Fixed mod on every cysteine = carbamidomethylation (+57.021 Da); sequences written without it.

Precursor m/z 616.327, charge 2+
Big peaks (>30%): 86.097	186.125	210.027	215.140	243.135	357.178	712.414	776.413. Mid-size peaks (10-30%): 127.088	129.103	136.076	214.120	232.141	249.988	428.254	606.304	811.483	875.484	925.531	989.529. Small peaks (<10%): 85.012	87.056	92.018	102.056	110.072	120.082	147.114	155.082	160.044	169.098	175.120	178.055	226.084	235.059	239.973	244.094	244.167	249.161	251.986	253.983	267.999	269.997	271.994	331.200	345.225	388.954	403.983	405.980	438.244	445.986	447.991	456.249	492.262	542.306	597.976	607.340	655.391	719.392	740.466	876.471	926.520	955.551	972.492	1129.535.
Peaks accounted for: 175.120 [y1 +R], 232.141 [y2 +G], 345.225 [y3 +L], 492.262 [y4 +M[+15.9949]], 606.304 [y5 +N], 719.392 [y6 +L], 776.413 [y7 +G], 875.484 [y8 +V], 438.244 [y8^2], 989.529 [y9 +N], 243.135 [b2 +LE], 357.178 [b3 +N], 456.249 [b4 +V], 542.306 [y5-64], 655.391 [y6-64], 712.414 [y7-64], 811.483 [y8-64], 925.531 [y9-64], 972.492 [y9-17], 215.140 [a2], 428.254 [a4], 186.125 [internal NV-28], 214.120 [internal NV], 226.084 [internal EN-18], 244.094 [internal EN], 86.097 [L/I immonium], 87.056 [N immonium], 102.056 [E immonium]
Matches:
1. LENVGLNM[+15.9949]LGR (confidence 99%)
Mods: oxidation on M8
Cleavages seen: 9 of 10
Neutral mass: 1230.639 Da
Order taken from the database: L1-E2

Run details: The protease used was trypsin. Acquired on Q Exactive.